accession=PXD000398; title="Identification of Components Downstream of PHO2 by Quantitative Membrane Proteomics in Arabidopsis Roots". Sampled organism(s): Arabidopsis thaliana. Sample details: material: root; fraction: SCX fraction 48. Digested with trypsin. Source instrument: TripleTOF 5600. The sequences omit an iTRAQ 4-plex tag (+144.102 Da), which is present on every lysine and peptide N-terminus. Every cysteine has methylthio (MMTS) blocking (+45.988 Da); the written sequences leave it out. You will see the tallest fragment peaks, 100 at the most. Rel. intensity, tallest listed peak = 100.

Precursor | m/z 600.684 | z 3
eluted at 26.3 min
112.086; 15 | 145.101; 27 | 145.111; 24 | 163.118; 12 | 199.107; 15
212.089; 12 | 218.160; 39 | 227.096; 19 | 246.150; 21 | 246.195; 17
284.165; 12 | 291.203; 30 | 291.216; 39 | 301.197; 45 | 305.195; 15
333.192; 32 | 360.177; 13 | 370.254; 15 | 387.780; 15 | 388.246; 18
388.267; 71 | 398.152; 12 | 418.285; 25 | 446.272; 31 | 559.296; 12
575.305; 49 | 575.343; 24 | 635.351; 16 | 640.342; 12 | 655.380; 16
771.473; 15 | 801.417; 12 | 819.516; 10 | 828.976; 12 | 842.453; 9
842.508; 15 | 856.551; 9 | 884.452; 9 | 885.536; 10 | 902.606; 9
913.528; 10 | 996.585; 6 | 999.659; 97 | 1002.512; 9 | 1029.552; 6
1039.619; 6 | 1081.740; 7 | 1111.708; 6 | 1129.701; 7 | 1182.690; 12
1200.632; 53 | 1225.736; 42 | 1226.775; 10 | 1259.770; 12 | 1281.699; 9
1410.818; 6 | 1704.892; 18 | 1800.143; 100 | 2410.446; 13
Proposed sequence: TSIEPEPELKPK
Confidence: 0.99
Modifications: only the fixed ones
Calculated mass: 1799.0406 Da
Explained intensity: 39%
Bond coverage: 7 of 11
Source protein: Probable inactive receptor kinase At4g23740 (At4g23740, Q9SUQ3)
Location: 613-624
Neutral mass: 1799.030 Da
Annotated peaks: 145.111 -> intact tag | 218.160 -> a(1) | 291.216 -> y(1) | 305.195 -> a(2) | 333.192 -> b(2) | 388.267 -> y(2) | 418.285 -> a(3) | 446.272 -> b(3) | 575.305 -> b(4) | 801.417 -> b(6) | 902.606 -> y(5) | 999.659 -> y(6) | 1225.736 -> y(8)